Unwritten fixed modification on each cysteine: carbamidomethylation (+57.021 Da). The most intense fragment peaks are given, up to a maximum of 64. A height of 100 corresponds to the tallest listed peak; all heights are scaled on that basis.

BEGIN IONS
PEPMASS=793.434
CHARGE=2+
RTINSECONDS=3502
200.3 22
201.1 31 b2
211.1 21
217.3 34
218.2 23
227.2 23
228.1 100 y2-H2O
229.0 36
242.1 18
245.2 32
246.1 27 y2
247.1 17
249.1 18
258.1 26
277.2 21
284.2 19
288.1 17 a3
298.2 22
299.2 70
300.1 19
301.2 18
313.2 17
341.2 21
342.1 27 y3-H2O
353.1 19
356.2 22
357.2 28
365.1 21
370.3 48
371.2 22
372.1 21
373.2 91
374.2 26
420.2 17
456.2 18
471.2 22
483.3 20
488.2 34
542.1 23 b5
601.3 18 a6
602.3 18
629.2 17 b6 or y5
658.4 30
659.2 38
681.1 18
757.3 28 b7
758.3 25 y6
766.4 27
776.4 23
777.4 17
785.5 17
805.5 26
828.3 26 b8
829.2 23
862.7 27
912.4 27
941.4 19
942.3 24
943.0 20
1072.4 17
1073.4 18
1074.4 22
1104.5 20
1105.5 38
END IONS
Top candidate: VTDILSQAERINNL
Match probability: 55%
Other contenders: n/a
Measured neutral mass: 1584.853 Da

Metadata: Source organism: Bacillus subtilis subsp. subtilis NCIB 3610 = ATCC 6051 = DSM 10. Experimental condition: strain: NCIB 3610; material: pellicle biofilm cells; time: 28 h. The proteins were cleaved with trypsin. The fragmentation method was HCD. The fragment scans are low resolution (about ±0.5 m/z).